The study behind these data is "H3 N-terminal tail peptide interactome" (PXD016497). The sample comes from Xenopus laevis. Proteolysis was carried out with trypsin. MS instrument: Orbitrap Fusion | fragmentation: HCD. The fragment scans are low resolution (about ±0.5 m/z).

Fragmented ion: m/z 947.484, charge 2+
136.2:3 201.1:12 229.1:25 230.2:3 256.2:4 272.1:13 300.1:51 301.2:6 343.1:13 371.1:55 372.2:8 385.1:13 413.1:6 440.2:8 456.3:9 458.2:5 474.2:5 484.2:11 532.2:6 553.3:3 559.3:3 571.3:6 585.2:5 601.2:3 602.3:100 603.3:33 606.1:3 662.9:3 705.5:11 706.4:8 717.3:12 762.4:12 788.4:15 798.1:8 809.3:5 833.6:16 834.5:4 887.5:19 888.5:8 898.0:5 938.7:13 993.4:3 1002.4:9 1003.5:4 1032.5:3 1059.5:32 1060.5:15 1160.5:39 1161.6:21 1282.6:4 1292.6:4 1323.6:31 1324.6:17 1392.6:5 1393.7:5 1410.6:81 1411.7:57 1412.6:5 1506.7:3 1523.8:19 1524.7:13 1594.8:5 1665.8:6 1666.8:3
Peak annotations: imm Y at 136.2 | a2+ at 201.1 | b2+ at 229.1 | a3+ at 272.1 | b3+ at 300.1 | a4+ at 343.1 | b4+ at 371.1 | b4+ 13C at 372.2 | a5+ at 456.3 | b5+ at 484.2 | b6-H2O+ at 553.3 | b6+ at 571.3 | y5+ at 602.3 | y5+ 13C at 603.3 | y6+ at 717.3 | y14++ at 762.4 | y7+ at 788.4 | y15++ at 798.1 | y16++ at 833.6 | y8+ at 887.5 | y8+ 13C at 888.5 | y17++ at 898.0 | prec-H2O++ at 938.7 | y9+ at 1002.4 | y9+ 13C at 1003.5 | y10+ at 1059.5 | y10+ 13C at 1060.5 | y11+ at 1160.5 | y11+ 13C at 1161.6 | b13+ at 1292.6 | y12+ at 1323.6 | y12+ 13C at 1324.6 | y13-H2O+ at 1392.6 | y13+ at 1410.6 | y13+ 13C at 1411.7 | y14-NH3+ at 1506.7 | y14+ at 1523.8 | y14+ 13C at 1524.7 | y15+ at 1594.8 | y16+ at 1665.8 | y16+ 13C at 1666.8
Proposed sequence: VEAAISYTGDVADPTRTK - 99%
PTMs: none | Theoretical neutral mass: 1892.9480 Da | Share of listed intensity explained: 87% | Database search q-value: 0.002 | Termini: one end was not made by the enzyme | Order taken from the database: P14-K18